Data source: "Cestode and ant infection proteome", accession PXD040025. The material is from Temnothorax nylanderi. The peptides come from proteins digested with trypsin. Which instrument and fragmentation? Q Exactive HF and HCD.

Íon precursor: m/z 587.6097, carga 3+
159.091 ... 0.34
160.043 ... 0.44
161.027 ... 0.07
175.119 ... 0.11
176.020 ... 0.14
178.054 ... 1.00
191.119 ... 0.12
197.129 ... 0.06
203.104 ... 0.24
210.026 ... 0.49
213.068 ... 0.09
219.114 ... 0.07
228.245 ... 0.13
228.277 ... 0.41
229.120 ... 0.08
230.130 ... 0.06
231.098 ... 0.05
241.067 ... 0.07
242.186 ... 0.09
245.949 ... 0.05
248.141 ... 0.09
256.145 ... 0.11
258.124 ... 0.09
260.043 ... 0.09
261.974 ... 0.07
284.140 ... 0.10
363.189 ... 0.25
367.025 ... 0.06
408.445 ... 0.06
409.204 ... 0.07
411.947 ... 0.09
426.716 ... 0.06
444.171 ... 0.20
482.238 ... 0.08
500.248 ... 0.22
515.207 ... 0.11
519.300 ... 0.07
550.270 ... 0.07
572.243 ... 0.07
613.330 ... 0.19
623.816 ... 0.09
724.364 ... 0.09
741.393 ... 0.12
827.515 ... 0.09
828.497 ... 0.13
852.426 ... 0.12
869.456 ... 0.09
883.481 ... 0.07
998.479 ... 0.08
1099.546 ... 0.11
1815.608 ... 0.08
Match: C(+57.02)PWAFTEQQLHSEK
P(correct): 99%
Runners-up: none in contention
Modifications: carbamidomethylation on C1; Calculated mass: 1759.7988 Da; Mass error: +4.8 ppm; Matched intensity: 30%; Cleavages seen: 9 of 13; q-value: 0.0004; Measured neutral mass: 1759.807 Da
Ions assigned:
* 363.189 = y3
* 500.248 = y4
* 613.330 = y5
* 741.393 = y6
* 869.456 = y7
* 998.479 = y8
* 1099.546 = y9
* 550.270 = y9 2+
* 623.816 = y10 2+
* 444.171 = b3
* 515.207 = b4
* 482.238 = y4-H2O
* 724.364 = y6-NH3
* 852.426 = y7-NH3
* 426.716 = y7-NH3 2+
* 159.091 = immonium W